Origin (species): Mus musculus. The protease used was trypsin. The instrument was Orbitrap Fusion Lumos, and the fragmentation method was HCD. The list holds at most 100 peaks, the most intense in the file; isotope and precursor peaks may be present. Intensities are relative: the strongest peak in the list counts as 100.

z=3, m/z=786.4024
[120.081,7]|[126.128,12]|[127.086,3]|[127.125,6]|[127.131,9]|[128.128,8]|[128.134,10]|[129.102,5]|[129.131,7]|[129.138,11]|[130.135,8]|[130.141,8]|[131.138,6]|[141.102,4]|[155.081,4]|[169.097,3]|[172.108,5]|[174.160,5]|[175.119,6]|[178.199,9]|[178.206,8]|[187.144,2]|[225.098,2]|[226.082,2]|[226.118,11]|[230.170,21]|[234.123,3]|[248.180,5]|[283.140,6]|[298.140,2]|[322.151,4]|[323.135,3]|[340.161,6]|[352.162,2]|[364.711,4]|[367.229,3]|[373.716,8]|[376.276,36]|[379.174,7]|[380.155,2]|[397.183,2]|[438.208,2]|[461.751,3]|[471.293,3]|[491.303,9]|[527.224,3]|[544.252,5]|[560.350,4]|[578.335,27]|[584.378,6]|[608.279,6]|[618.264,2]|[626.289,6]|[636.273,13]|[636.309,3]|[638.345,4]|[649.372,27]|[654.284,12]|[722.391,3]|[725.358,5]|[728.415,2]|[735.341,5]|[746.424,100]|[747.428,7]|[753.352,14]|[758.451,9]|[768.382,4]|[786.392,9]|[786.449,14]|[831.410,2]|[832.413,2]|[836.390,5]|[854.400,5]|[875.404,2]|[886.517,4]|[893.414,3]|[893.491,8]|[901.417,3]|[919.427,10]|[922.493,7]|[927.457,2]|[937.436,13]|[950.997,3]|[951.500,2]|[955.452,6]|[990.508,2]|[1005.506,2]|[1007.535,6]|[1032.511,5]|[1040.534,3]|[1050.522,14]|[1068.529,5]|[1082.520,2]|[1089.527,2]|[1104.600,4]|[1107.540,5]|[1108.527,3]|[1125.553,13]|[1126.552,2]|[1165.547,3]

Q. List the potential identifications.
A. ESVNSHVTTLGPQNFPASDK[+229.1629], very high

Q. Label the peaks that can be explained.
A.
746.424	y5
376.276	y1
578.335	y3
649.372	y4
230.170	tag ion
753.352	b7
1050.522	b10-H2O
1125.553	b11
937.436	b9-H2O
636.273	b6-H2O
654.284	b6
126.128	reporter
129.138	reporter
226.118	int(PQ)
128.134	reporter
491.303	y2
127.131	reporter
130.135	reporter
130.141	reporter
373.716	y5++
128.128	reporter
893.491	y6
129.131	reporter
120.081	imm(F)
747.428	y5 isotope
131.138	reporter
955.452	b9
626.289	a6
127.125	reporter
340.161	int(PQN)
1007.535	y7
283.140	int(GPQ)
1068.529	b10
854.400	b8
1107.540	b11-H2O
836.390	b8-H2O
725.358	a7
735.341	b7-H2O
155.081	int(GP)
141.102	int(PA-CO)
364.711	y5-H2O++
127.086	int(GP-CO)
169.097	int(PA)
1040.534	a10
1108.527	b11-NH3
397.183	int(GPQN)
225.098	int(SH)
1126.552	b11 isotope
438.208	int(VNSH)
728.415	y5-H2O
298.140	b3-H2O
990.508	y7-NH3
927.457	a9

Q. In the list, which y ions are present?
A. y1, y2, y3, y4, y5, y6 and y7.

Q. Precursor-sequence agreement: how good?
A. Taking 786.4027 as the calculated m/z, the error equals -0.3 ppm.